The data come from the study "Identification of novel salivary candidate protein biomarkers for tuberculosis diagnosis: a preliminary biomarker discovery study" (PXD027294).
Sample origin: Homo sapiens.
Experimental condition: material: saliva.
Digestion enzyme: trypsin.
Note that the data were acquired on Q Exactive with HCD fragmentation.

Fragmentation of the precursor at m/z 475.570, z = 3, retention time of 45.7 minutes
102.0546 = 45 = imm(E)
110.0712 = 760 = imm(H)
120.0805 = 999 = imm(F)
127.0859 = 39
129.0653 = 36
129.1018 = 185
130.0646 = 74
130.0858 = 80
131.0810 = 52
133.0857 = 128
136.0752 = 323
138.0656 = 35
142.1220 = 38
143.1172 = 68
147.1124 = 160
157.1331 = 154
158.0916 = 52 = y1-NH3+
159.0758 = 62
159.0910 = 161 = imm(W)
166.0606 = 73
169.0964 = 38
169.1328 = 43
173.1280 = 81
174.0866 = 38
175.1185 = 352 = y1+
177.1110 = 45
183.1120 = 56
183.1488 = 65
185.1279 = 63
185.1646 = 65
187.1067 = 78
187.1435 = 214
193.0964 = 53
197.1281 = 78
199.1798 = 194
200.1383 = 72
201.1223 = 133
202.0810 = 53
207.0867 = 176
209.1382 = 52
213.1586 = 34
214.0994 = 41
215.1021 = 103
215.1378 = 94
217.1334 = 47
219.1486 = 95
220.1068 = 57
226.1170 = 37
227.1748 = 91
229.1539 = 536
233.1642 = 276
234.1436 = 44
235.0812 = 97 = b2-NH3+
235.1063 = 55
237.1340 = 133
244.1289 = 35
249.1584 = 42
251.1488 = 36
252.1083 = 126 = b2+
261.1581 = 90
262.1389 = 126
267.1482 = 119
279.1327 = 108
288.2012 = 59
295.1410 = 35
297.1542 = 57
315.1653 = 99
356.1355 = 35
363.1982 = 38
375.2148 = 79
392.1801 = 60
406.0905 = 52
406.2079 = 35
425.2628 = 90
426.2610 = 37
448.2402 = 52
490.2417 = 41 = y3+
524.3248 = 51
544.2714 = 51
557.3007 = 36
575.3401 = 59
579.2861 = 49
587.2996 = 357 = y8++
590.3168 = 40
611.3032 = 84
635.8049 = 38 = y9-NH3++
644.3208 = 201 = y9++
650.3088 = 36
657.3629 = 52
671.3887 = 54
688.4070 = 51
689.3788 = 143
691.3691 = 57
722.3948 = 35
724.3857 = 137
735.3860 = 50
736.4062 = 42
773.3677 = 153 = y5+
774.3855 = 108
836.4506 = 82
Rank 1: HNPFRPWWER, probability 0.98
Calculated mass: 1423.6898 Da; Explained intensity: 32%; Bond coverage: 5 of 9; Measured neutral mass: 1423.688 Da; Specificity: one end was not made by the enzyme; Stretches of unproven order: P3-R5, P6-W7, W8-E9